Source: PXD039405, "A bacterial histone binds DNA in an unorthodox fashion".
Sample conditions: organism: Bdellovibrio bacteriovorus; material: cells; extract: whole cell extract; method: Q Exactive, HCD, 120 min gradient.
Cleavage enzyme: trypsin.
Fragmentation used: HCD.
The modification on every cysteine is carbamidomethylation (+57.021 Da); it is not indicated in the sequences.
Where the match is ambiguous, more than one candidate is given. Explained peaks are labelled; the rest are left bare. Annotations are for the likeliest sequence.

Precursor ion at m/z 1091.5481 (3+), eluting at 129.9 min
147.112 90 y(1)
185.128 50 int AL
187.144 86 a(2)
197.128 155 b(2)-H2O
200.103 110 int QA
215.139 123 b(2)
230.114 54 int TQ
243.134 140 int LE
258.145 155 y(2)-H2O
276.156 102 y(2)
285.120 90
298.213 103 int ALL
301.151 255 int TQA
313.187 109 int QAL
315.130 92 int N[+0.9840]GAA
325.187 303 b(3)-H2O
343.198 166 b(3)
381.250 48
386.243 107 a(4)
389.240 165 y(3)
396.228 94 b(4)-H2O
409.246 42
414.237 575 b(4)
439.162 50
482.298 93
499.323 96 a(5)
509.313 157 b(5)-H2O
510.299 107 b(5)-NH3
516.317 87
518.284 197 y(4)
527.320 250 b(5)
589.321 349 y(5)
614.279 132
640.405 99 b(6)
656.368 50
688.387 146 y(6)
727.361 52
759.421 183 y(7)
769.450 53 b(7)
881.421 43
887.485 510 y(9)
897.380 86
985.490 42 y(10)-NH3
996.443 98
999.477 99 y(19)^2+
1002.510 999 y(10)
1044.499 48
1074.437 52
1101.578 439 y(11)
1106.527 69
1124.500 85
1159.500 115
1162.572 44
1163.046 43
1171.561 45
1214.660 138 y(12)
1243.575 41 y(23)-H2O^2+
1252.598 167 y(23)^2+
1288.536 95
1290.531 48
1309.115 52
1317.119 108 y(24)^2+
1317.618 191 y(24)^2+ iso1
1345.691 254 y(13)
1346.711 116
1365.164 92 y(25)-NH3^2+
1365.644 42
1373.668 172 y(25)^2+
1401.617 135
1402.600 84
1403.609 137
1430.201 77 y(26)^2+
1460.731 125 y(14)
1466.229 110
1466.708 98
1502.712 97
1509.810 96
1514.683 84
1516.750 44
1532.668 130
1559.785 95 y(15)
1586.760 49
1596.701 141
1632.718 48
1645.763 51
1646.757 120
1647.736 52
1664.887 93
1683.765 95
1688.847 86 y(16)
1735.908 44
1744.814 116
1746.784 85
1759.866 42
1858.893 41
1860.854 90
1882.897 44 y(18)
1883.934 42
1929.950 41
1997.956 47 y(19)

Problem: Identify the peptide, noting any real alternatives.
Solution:
* LTQALLEYETIDGHEVDMLVN[+0.9840]GAAVAEIEK	99%

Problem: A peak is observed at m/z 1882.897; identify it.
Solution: That's y(18) at m/z 1882.897, in other words the last 18 residues (GHEVDMLVNGAAVAEIEK), charge 1+.

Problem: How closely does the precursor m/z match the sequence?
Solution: m/z calculated: 1091.5463. Resulting error: +1.7 ppm.